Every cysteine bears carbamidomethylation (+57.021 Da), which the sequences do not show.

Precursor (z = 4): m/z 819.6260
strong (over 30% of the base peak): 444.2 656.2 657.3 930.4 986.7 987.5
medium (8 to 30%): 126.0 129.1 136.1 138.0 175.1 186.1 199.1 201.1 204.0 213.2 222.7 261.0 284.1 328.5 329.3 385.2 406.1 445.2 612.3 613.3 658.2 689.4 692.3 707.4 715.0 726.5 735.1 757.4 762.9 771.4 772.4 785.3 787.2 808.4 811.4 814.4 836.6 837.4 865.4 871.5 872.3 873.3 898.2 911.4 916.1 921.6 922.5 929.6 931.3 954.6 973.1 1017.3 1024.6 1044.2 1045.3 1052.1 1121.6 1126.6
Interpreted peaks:
136.1	imm Y
175.1	y1
201.1	b2
222.7	y4(2+)
444.2	y4
445.2	y4 isotope
656.2	y6
657.3	y6 isotope
715.0	b12(2+)
771.4	b13(2+)
785.3	y7
837.4	b14(2+)
865.4	b15(2+)
872.3	y8
930.4	b16(2+)
986.7	b17(2+)
1052.1	b18(2+)
ID: LSTLGPHYHQM[Oxidation]FIMGELMEGDSEPDPTAR (prob. 0.95)
Modified residues: oxidation on M11 | Theoretical neutral mass: 3274.4733 Da | Matched intensity: 48% | Backbone bonds with an ion: 13 of 28 | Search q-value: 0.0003 | From protein: Integrator complex subunit 5 (omd, Q9VFS6) | Position in protein: 959-987 | Observed mass: 3274.475 Da

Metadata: Species listed for the study: Drosophila melanogaster and Homo sapiens. For digestion, trypsin was used. Acquired on Orbitrap Fusion. Fragment masses are of low resolution, good to about 0.5 m/z.